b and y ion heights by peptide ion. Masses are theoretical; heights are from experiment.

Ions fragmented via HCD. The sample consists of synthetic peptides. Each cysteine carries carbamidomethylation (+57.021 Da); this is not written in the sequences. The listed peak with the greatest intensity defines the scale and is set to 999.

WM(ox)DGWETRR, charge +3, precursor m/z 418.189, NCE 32
mz=175.12; abundance=250; assignment=y1
mz=216.64; abundance=280; assignment=y3²⁺
mz=281.16; abundance=50; assignment=y4²⁺
mz=374.20; abundance=50; assignment=y5²⁺
mz=402.71; abundance=999; assignment=y6²⁺
mz=432.27; abundance=40; assignment=y3
mz=460.22; abundance=280; assignment=y7²⁺
mz=533.74; abundance=210; assignment=y8²⁺

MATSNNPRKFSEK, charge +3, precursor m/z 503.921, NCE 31
mz=147.11; abundance=50; assignment=y1
mz=203.08; abundance=90; assignment=b2
mz=276.16; abundance=10; assignment=y2
mz=363.19; abundance=30; assignment=y3
mz=503.28; abundance=100; assignment=y8²⁺
mz=560.30; abundance=60; assignment=y9²⁺
mz=603.81; abundance=160; assignment=y10²⁺
mz=654.34; abundance=809; assignment=y11²⁺
mz=689.86; abundance=999; assignment=y12²⁺
mz=1005.55; abundance=30; assignment=y8

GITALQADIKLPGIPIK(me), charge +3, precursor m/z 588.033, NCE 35
mz=161.13; abundance=120; assignment=y1
mz=171.11; abundance=240; assignment=b2
mz=272.16; abundance=110; assignment=b3
mz=274.21; abundance=30; assignment=y2
mz=319.72; abundance=80; assignment=y6²⁺
mz=343.20; abundance=40; assignment=b4
mz=371.27; abundance=619; assignment=y3
mz=440.30; abundance=30; assignment=y8²⁺
mz=456.28; abundance=20; assignment=b5
mz=484.35; abundance=30; assignment=y4
mz=496.85; abundance=40; assignment=y9²⁺
mz=541.37; abundance=60; assignment=y5
mz=554.36; abundance=40; assignment=y10²⁺
mz=589.88; abundance=90; assignment=y11²⁺
mz=638.42; abundance=999; assignment=y6
mz=653.91; abundance=120; assignment=y12²⁺
mz=710.45; abundance=190; assignment=y13²⁺
mz=745.97; abundance=110; assignment=y14²⁺
mz=751.51; abundance=310; assignment=y7
mz=796.49; abundance=160; assignment=y15²⁺
mz=879.60; abundance=250; assignment=y8
mz=992.69; abundance=130; assignment=y9
mz=1107.71; abundance=120; assignment=y10
mz=1178.75; abundance=160; assignment=y11
mz=1221.72; abundance=10; assignment=b12
mz=1306.81; abundance=40; assignment=y12

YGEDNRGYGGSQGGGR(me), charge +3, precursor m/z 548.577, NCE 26
mz=221.09; abundance=150; assignment=b2
mz=244.63; abundance=30; assignment=y5²⁺
mz=288.15; abundance=30; assignment=y6²⁺
mz=303.18; abundance=40; assignment=y3
mz=345.17; abundance=20; assignment=y8²⁺
mz=350.13; abundance=40; assignment=b3
mz=360.20; abundance=290; assignment=y4
mz=368.16; abundance=10; assignment=b6²⁺
mz=396.67; abundance=10; assignment=b7²⁺
mz=465.16; abundance=30; assignment=b4
mz=478.20; abundance=20; assignment=b8²⁺
mz=488.26; abundance=90; assignment=y5
mz=506.71; abundance=10; assignment=b9²⁺
mz=533.26; abundance=20; assignment=y11²⁺
mz=535.22; abundance=20; assignment=b10²⁺
mz=575.29; abundance=50; assignment=y6
mz=578.74; abundance=40; assignment=b11²⁺
mz=590.28; abundance=190; assignment=y12²⁺
mz=632.31; abundance=50; assignment=y7
mz=642.77; abundance=40; assignment=b12²⁺
mz=647.80; abundance=270; assignment=y13²⁺
mz=671.28; abundance=10; assignment=b13²⁺
mz=689.33; abundance=110; assignment=y8
mz=712.32; abundance=410; assignment=y14²⁺
mz=735.31; abundance=10; assignment=b6
mz=740.83; abundance=999; assignment=y15²⁺
mz=792.33; abundance=20; assignment=b7
mz=955.39; abundance=40; assignment=b8
mz=1012.41; abundance=30; assignment=b9
mz=1069.43; abundance=30; assignment=b10
mz=1156.47; abundance=20; assignment=b11

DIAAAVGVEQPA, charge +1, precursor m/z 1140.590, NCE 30
mz=187.11; abundance=190; assignment=y2
mz=229.12; abundance=80; assignment=b2
mz=300.16; abundance=270; assignment=b3
mz=315.17; abundance=50; assignment=y3
mz=371.19; abundance=519; assignment=b4
mz=442.23; abundance=999; assignment=b5
mz=541.30; abundance=330; assignment=b6
mz=598.32; abundance=659; assignment=b7
mz=600.30; abundance=30; assignment=y6
mz=697.39; abundance=230; assignment=b8
mz=699.37; abundance=50; assignment=y7
mz=826.43; abundance=90; assignment=b9

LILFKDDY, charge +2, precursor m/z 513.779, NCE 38
mz=182.08; abundance=260; assignment=y1
mz=227.18; abundance=729; assignment=b2
mz=297.11; abundance=30; assignment=y2
mz=340.26; abundance=20; assignment=b3
mz=412.14; abundance=20; assignment=y3
mz=540.23; abundance=999; assignment=y4
mz=687.30; abundance=719; assignment=y5
mz=800.38; abundance=270; assignment=y6
mz=913.47; abundance=50; assignment=y7

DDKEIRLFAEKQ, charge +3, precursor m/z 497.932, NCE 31
mz=147.08; abundance=999; assignment=y1
mz=231.06; abundance=110; assignment=b2
mz=275.17; abundance=170; assignment=y2
mz=359.16; abundance=40; assignment=b3
mz=379.20; abundance=90; assignment=b6²⁺
mz=404.21; abundance=30; assignment=y3
mz=435.74; abundance=30; assignment=b7²⁺
mz=446.26; abundance=60; assignment=y7²⁺
mz=475.25; abundance=90; assignment=y4
mz=488.20; abundance=110; assignment=b4
mz=502.80; abundance=320; assignment=y8²⁺
mz=509.27; abundance=30; assignment=b8²⁺
mz=544.79; abundance=60; assignment=b9²⁺
mz=567.32; abundance=529; assignment=y9²⁺
mz=601.28; abundance=40; assignment=b5
mz=609.31; abundance=170; assignment=b10²⁺
mz=631.37; abundance=240; assignment=y10²⁺
mz=673.36; abundance=170; assignment=b11²⁺
mz=688.88; abundance=60; assignment=y11²⁺
mz=735.40; abundance=30; assignment=y6
mz=757.38; abundance=40; assignment=b6
mz=870.47; abundance=40; assignment=b7
mz=1017.54; abundance=40; assignment=b8
mz=1088.57; abundance=70; assignment=b9
mz=1217.62; abundance=230; assignment=b10

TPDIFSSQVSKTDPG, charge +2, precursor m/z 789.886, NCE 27
mz=173.09; abundance=999; assignment=y2
mz=199.11; abundance=100; assignment=b2
mz=288.12; abundance=140; assignment=y3
mz=314.13; abundance=480; assignment=b3
mz=389.17; abundance=20; assignment=y4
mz=427.22; abundance=230; assignment=b4
mz=517.26; abundance=100; assignment=y5
mz=574.29; abundance=140; assignment=b5
mz=595.81; abundance=20; assignment=b11²⁺
mz=604.29; abundance=230; assignment=y6
mz=633.32; abundance=10; assignment=y12²⁺
mz=646.33; abundance=50; assignment=b12²⁺
mz=661.32; abundance=50; assignment=b6
mz=703.36; abundance=120; assignment=y7
mz=703.84; abundance=579; assignment=b13²⁺
mz=739.36; abundance=70; assignment=y14²⁺
mz=748.35; abundance=20; assignment=b7
mz=752.37; abundance=30; assignment=b14²⁺
mz=831.42; abundance=50; assignment=y8
mz=876.41; abundance=80; assignment=b8
mz=918.45; abundance=110; assignment=y9
mz=975.48; abundance=90; assignment=b9
mz=1005.48; abundance=230; assignment=y10
mz=1062.51; abundance=50; assignment=b10
mz=1152.55; abundance=320; assignment=y11
mz=1190.61; abundance=40; assignment=b11
mz=1265.64; abundance=40; assignment=y12
mz=1291.65; abundance=50; assignment=b12
mz=1380.66; abundance=60; assignment=y13
mz=1406.68; abundance=390; assignment=b13

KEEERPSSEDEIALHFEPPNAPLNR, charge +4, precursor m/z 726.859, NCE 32
mz=175.12; abundance=215; assignment=y1
mz=250.15; abundance=78; assignment=y4²⁺
mz=258.14; abundance=20; assignment=b2
mz=391.22; abundance=157; assignment=y7²⁺
mz=431.22; abundance=39; assignment=y11³⁺
mz=439.75; abundance=960; assignment=y8²⁺
mz=499.30; abundance=235; assignment=y4
mz=570.34; abundance=98; assignment=y5
mz=584.28; abundance=215; assignment=b15³⁺
mz=594.26; abundance=98; assignment=b10²⁺
mz=633.30; abundance=137; assignment=b16³⁺
mz=646.33; abundance=118; assignment=y11²⁺
mz=658.78; abundance=176; assignment=b11²⁺
mz=672.33; abundance=39; assignment=b5
mz=676.32; abundance=255; assignment=b17³⁺
mz=684.38; abundance=118; assignment=y6
mz=708.67; abundance=157; assignment=b18³⁺
mz=715.33; abundance=235; assignment=b12²⁺
mz=750.84; abundance=509; assignment=b13²⁺
mz=781.43; abundance=333; assignment=y7
mz=807.39; abundance=392; assignment=b14²⁺
mz=875.92; abundance=176; assignment=b15²⁺
mz=878.48; abundance=999; assignment=y8
mz=883.10; abundance=78; assignment=y23³⁺
mz=926.11; abundance=98; assignment=y24³⁺
mz=949.45; abundance=59; assignment=b16²⁺
mz=1007.53; abundance=176; assignment=y9
mz=1013.97; abundance=98; assignment=b17²⁺
mz=1154.60; abundance=157; assignment=y10

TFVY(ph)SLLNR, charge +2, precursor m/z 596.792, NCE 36
mz=175.12; abundance=160; assignment=y1
mz=249.12; abundance=569; assignment=b2
mz=289.16; abundance=190; assignment=y2
mz=348.19; abundance=40; assignment=b3
mz=402.25; abundance=200; assignment=y3
mz=472.73; abundance=190; assignment=y7²⁺
mz=515.33; abundance=120; assignment=y4
mz=546.27; abundance=40; assignment=y8²⁺
mz=591.22; abundance=20; assignment=b4
mz=602.36; abundance=519; assignment=y5
mz=845.39; abundance=999; assignment=y6
mz=944.46; abundance=899; assignment=y7
mz=1091.53; abundance=50; assignment=y8

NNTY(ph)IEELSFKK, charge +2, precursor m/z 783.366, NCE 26
mz=147.11; abundance=390; assignment=y1
mz=229.09; abundance=829; assignment=b2
mz=275.21; abundance=230; assignment=y2
mz=330.14; abundance=320; assignment=b3
mz=422.28; abundance=220; assignment=y3
mz=509.31; abundance=809; assignment=y4
mz=573.17; abundance=270; assignment=b4
mz=622.39; abundance=340; assignment=y5
mz=669.32; abundance=719; assignment=y10²⁺
mz=686.25; abundance=170; assignment=b5
mz=726.34; abundance=819; assignment=y11²⁺
mz=815.30; abundance=90; assignment=b6
mz=880.48; abundance=579; assignment=y7
mz=944.34; abundance=80; assignment=b7
mz=993.56; abundance=999; assignment=y8
mz=1057.42; abundance=80; assignment=b8
mz=1144.46; abundance=50; assignment=b9
mz=1236.59; abundance=909; assignment=y9
mz=1337.64; abundance=699; assignment=y10

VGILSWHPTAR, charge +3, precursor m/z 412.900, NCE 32
mz=157.10; abundance=80; assignment=b2
mz=175.12; abundance=70; assignment=y1
mz=222.63; abundance=30; assignment=y4²⁺
mz=246.16; abundance=20; assignment=y2
mz=270.18; abundance=30; assignment=b3
mz=291.16; abundance=230; assignment=y5²⁺
mz=347.20; abundance=40; assignment=y3
mz=384.20; abundance=60; assignment=y6²⁺
mz=427.72; abundance=150; assignment=y7²⁺
mz=444.26; abundance=999; assignment=y4
mz=484.26; abundance=170; assignment=y8²⁺
mz=496.27; abundance=50; assignment=b9²⁺
mz=540.80; abundance=10; assignment=y9²⁺
mz=569.31; abundance=50; assignment=y10²⁺
mz=581.32; abundance=380; assignment=y5
mz=767.39; abundance=140; assignment=y6
mz=854.43; abundance=290; assignment=y7
mz=967.51; abundance=110; assignment=y8

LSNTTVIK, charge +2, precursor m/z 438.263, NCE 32
mz=147.11; abundance=230; assignment=y1
mz=201.12; abundance=340; assignment=b2
mz=260.20; abundance=300; assignment=y2
mz=315.17; abundance=10; assignment=b3
mz=359.27; abundance=140; assignment=y3
mz=416.21; abundance=110; assignment=b4
mz=460.31; abundance=160; assignment=y4
mz=561.36; abundance=180; assignment=y5
mz=616.33; abundance=30; assignment=b6
mz=675.40; abundance=539; assignment=y6
mz=762.44; abundance=999; assignment=y7

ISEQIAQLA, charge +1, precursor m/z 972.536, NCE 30
mz=201.12; abundance=140; assignment=b2
mz=330.17; abundance=70; assignment=b3
mz=458.22; abundance=999; assignment=b4
mz=571.31; abundance=310; assignment=b5
mz=642.35; abundance=190; assignment=b6
mz=770.40; abundance=220; assignment=b7
mz=883.49; abundance=80; assignment=b8